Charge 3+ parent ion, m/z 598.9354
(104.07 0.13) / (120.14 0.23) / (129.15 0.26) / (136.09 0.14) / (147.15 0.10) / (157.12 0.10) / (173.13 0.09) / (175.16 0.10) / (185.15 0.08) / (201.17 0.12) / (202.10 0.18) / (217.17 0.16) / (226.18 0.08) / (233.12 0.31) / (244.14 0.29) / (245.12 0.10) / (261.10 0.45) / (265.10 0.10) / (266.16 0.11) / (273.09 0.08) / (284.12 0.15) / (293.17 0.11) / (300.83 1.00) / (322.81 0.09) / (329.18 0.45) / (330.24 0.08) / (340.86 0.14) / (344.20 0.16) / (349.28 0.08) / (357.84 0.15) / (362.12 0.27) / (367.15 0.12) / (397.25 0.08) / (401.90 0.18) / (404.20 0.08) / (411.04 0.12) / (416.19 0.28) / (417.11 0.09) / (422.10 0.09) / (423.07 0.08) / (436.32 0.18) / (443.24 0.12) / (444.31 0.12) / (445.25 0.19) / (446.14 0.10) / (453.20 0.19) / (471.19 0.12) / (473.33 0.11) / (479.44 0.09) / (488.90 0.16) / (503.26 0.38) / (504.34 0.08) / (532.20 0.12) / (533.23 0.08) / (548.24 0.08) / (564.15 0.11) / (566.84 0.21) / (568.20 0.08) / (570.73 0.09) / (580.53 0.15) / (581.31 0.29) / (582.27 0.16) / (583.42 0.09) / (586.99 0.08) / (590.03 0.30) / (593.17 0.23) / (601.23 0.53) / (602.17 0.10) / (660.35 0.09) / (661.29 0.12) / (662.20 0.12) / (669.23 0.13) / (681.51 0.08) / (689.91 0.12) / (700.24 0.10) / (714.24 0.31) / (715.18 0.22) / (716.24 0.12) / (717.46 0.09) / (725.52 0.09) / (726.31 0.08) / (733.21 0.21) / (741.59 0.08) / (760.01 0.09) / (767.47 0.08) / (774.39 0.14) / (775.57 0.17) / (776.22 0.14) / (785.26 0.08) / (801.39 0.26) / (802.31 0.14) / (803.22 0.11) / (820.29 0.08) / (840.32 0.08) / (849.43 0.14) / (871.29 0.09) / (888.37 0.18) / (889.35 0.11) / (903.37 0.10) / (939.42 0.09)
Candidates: {"METVSNASSSSNPSSPGR": "99%"}
Calculated mass: 1793.7850 Da
Precursor error: -0.4 ppm
Intensity explained: 33%
Cleavages seen: 13 of 17
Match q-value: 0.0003
From protein: Sister chromatid cohesion protein PDS5 homolog B (Pds5b, Q4VA53)
Location: 1152-1169
Neutral mass: 1793.784 Da
Labelled peaks: 104.07 imm(M), 157.12 y1-H2O, 175.16 y1, 233.12 a2, 261.10 b2, 300.83 y6(2+), 329.18 y3, 362.12 b3, 416.19 y4, 417.11 y4 iso1, 503.26 y5, 504.34 y5 iso1, 532.20 y11(2+) or b11-H2O(2+), 548.24 b5, 681.51 b14-H2O(2+), 714.24 y7, 733.21 b7, 801.39 y8, 820.29 b8, 888.37 y9, 889.35 y9 iso1

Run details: The specimen is from Mus musculus. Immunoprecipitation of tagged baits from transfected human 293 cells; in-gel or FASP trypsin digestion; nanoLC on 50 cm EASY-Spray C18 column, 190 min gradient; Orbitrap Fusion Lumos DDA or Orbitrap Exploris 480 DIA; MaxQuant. Recorded for this sample: material: cells; treatment: bait: wild-type EGFP-ANKRD11. For digestion, trypsin was used. Fragmentation method: HCD. MS2 resolution: low (0.5 m/z tolerance).